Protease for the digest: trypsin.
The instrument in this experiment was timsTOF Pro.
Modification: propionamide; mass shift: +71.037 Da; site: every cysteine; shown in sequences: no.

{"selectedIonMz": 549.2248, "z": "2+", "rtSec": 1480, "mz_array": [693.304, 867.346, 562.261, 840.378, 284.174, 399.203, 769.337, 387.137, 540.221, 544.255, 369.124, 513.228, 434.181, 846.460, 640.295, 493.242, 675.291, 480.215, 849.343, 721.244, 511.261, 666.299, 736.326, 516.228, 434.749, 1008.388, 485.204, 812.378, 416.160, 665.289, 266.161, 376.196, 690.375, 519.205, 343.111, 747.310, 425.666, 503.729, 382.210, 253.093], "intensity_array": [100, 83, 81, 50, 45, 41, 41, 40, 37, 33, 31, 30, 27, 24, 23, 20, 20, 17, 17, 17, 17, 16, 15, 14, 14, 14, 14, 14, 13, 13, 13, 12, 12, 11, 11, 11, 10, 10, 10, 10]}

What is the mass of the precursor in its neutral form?
Neutral mass = 2 × (m/z − 1.00728) = 1096.435 Da.

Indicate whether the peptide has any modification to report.
No, there is none to report.

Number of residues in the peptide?
Number of residues: 8.

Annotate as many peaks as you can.
int DH 253.093
y2-H2O 266.161
y2 284.174
b3-H2O 387.137
y3 399.203
int YDH 416.160
y6-NH3++ 425.666
y6++ 434.181
p-H2O++ 540.221
y4-H2O 544.255
y4 562.261
y5-H2O 675.291
y5 693.304
y6-H2O 849.343
y6 867.346

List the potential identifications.
ETCMYDHK (99%)

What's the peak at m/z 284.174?
Peak at m/z 284.174, assigned y2: the last 2 residues (HK), charge 1+.

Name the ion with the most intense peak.
That peak, m/z 693.304, is y5: the last 5 residues (MYDHK), charge 1+.